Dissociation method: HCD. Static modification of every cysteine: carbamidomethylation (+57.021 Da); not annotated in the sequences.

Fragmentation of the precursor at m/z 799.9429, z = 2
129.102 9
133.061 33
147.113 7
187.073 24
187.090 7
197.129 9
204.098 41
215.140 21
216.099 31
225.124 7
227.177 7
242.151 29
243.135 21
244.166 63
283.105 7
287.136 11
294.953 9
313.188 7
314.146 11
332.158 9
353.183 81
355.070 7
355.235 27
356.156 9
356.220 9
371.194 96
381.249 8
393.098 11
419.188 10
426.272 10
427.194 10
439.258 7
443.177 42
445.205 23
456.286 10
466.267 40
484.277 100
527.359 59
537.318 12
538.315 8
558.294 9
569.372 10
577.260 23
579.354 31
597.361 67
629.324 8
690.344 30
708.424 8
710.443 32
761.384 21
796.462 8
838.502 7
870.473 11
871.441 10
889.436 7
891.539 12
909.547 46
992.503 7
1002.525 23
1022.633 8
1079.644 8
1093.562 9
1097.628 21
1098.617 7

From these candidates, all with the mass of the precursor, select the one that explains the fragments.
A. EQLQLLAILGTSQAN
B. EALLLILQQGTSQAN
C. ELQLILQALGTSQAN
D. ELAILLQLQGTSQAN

Best fit: C

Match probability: 0.99
Peak labels: b4 (484.277) | b3 (371.194) | b3-18 (353.183) | b5 (597.361) | b8 (909.547) | y2 (204.098) | b4-18 (466.267) | y1 (133.061) | b6 (710.443) | b5-18 (579.354) | internal SQ (216.099) | y7 (690.344) | internal LQ (242.151) | internal LQL (355.235) | y2-17 (187.073) | y6 (577.260) | y10 (1002.525) | y8 (761.384) | b2 (243.135) | a2 (215.140) | b8-18 (891.539) | y3-18 (314.146) | internal SQA (287.136) | y4 (419.188) | a5 (569.372) | y9-18 (871.441) | a4 (456.286) | internal ILQA (426.272) | y3 (332.158) | b10 (1079.644) | b9 (1022.633) | internal LQA (313.188) | y9 (889.436) | internal LI (227.177) | b2-18 (225.124) | b7 (838.502)